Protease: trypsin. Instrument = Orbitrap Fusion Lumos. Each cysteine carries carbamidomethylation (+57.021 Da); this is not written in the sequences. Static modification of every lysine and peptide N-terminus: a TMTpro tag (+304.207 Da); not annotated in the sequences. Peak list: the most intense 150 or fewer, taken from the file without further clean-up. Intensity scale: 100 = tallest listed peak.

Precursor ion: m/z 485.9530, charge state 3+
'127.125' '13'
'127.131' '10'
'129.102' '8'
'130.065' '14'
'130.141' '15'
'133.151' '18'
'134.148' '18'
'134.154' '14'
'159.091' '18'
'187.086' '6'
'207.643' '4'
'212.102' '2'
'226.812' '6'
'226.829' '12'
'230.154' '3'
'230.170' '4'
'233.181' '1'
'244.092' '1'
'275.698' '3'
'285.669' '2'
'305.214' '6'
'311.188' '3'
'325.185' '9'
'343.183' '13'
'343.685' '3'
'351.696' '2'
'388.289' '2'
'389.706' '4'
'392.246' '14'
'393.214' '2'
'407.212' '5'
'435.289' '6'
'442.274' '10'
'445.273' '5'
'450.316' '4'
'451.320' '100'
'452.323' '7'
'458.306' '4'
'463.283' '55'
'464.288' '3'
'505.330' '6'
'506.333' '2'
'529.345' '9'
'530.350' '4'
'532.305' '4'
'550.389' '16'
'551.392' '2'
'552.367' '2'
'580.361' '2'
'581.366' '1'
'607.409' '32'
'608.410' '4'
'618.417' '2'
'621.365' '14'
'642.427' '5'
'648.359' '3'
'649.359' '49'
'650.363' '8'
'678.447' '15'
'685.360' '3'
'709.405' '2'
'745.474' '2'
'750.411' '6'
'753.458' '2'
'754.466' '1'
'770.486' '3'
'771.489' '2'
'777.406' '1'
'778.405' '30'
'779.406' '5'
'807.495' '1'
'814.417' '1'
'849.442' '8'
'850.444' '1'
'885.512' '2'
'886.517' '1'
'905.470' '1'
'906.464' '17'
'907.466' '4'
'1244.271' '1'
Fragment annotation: reporter ion = 127.125, reporter ion = 127.131, reporter ion = 130.141, reporter ion = 133.151, reporter ion = 134.148, reporter ion = 134.154, imm. W = 159.091, y2(2+) = 275.698, cleaved tag = 305.214, b1 = 392.246, a2 = 435.289, b2-18 = 445.273, y1 = 451.320, y1 iso1 = 452.323, b2 = 463.283, b2 iso1 = 464.288, y2 = 550.389, y2 iso1 = 551.392, y3 = 607.409, y3 iso1 = 608.410, a3 = 621.365, b3 = 649.359, b3 iso1 = 650.363, y4 = 678.447, a4 = 750.411, b4 = 778.405, b4 iso1 = 779.406, y5 = 807.495, b5 = 849.442, b5 iso1 = 850.444, b6 = 906.464, b6 iso1 = 907.466
Peptide matches:
#1 SAWEAGVK 99%
PTMs: only the fixed ones; Chemical formula: C54[13C]14H108N12[15N]4O18; Theoretical neutral mass: 1454.8379 Da; Explained intensity: 73%; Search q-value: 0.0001; Measured neutral mass: 1454.837 Da